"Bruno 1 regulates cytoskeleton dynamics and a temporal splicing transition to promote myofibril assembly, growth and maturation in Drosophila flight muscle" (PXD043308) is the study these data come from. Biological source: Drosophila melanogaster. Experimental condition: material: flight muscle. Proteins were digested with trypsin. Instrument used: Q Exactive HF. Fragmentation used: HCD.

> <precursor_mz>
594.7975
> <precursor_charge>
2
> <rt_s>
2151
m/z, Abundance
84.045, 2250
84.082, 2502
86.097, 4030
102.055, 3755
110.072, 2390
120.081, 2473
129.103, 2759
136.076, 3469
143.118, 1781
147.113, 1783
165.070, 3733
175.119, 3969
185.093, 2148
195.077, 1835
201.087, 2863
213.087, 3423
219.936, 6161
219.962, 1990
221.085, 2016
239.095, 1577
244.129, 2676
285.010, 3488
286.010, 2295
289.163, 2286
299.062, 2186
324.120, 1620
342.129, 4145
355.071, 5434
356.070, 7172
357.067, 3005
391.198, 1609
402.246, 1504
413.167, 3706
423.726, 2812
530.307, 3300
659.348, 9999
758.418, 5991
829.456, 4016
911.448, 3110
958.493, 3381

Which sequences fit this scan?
{"ETEAVEQINR": 0.99}

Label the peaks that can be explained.
175.119 y1 | 289.163 y2 | 402.246 y3 | 530.307 y4 | 659.348 y5 | 758.418 y6 | 829.456 y7 | 958.493 y8 | 213.087 b2-H2O | 342.129 b3-H2O | 413.167 b4-H2O | 102.055 a1 | 201.087 int(EA) | 84.045 immonium E-H2O | 86.097 immonium L/I

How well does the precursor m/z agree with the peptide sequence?
Calculation gives m/z 594.7964, hence an error of +1.9 ppm.

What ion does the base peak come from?
That's y5 at m/z 659.348, in other words the last 5 residues (EQINR), charge 1+.